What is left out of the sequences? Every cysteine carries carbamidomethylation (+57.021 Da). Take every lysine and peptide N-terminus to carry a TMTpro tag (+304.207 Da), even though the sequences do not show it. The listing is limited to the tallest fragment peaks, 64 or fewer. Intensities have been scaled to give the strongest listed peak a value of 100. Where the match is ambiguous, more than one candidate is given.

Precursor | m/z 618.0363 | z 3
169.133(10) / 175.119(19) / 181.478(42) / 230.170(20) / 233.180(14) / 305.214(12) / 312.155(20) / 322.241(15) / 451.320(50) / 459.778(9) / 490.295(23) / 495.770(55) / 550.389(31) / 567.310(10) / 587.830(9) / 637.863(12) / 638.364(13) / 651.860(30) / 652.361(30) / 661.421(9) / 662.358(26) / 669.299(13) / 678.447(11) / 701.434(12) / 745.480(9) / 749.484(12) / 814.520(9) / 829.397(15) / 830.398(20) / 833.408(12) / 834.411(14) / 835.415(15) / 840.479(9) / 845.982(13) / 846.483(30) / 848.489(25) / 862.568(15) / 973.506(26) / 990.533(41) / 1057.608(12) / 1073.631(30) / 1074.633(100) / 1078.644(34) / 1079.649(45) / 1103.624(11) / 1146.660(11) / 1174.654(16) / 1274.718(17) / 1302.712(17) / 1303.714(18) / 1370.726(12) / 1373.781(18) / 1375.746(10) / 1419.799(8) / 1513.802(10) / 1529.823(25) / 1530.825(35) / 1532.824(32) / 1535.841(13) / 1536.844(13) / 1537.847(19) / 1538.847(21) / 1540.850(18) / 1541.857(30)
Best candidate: W[Dioxidation]RPVDLAQVK
Confidence: probable
Runners-up: none close
Mods: dioxidation on W1
Molecular formula: C72[13C]14H140N18[15N]4O22
Theoretical neutral mass: 1851.0864 Da
Explained intensity: 35%
Precursor neutral mass: 1851.087 Da
Order not shown by the fragments: W1-D5
Peak annotations:
y1	451.320
y2	550.389
y3	678.447
y4	749.484
y5	862.568
b5	990.533
b5²⁺	495.770
b6	1103.624
b7	1174.654
b7²⁺	587.830
b8	1302.712
b8²⁺	651.860
y3-NH3	661.421
b2-NH3	662.358
b5-NH3	973.506
a7	1146.660
a8	1274.718
internal-PVD	312.155
cleaved tag	305.214
b8²⁺ isotope	652.361
b8 isotope	1303.714

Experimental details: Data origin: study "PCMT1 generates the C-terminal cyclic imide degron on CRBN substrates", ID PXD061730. The study's record names Homo sapiens and Mus musculus. Conditions of this sample: run type: fraction series; material: hippocampus; tmt channels: wild type and Crbn knockout mice (4 each); fraction: 7. Protein cleavage by trypsin. How were the spectra acquired? On Orbitrap Eclipse, using HCD.